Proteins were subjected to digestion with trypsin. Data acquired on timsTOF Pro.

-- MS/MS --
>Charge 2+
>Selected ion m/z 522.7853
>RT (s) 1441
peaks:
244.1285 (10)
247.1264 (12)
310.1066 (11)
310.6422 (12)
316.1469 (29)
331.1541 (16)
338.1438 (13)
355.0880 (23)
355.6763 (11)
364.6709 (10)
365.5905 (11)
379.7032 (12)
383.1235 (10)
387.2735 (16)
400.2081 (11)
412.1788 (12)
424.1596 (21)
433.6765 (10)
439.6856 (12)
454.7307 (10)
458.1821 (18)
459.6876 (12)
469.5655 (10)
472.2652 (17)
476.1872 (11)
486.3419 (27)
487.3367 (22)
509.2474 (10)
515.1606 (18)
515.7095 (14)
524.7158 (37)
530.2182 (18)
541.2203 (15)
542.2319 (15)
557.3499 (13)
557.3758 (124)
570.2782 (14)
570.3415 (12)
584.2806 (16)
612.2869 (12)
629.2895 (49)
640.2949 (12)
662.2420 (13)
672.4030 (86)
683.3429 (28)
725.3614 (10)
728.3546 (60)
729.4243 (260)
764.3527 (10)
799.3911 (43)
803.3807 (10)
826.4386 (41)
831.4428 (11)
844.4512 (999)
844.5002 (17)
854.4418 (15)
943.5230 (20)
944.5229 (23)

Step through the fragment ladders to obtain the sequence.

From precursor m/z 522.7853 and charge 2+, the neutral mass comes to 1043.556 Da.

y series, reading in from the C-terminus, initial value water plus a proton (19.018):
y ion 387.2735: +368.2557 = residues left unassigned
y ion 486.3419: +99.0684 = V
y ion 557.3758: +71.0339 = A
y ion 672.4030: +115.0272 = D
y ion 729.4243: +57.0213 = G
y ion 844.4512: +115.0269 = D
y ion 943.5230: +99.0718 = V
From the final y ion to the whole peptide (MH+): 101.04 = T

That gives TVDGDAV[368.2557]; these steps do not settle the rest.

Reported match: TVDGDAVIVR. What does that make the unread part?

368.2557 = IVR (calculated 368.254)
The peptide's calculated mass is 1043.561 Da.

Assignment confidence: very strong, 99%
Fragment matches: y8 at 844.4512, y7 at 729.4243, y5 at 557.3758, y6 at 672.4030, y8-H2O at 826.4386, b3 at 316.1469, y4 at 486.3419, y9 13C at 944.5229, y9 at 943.5230, y9 2+ at 472.2652, y3 at 387.2735, b6-H2O at 541.2203, b7-H2O at 640.2949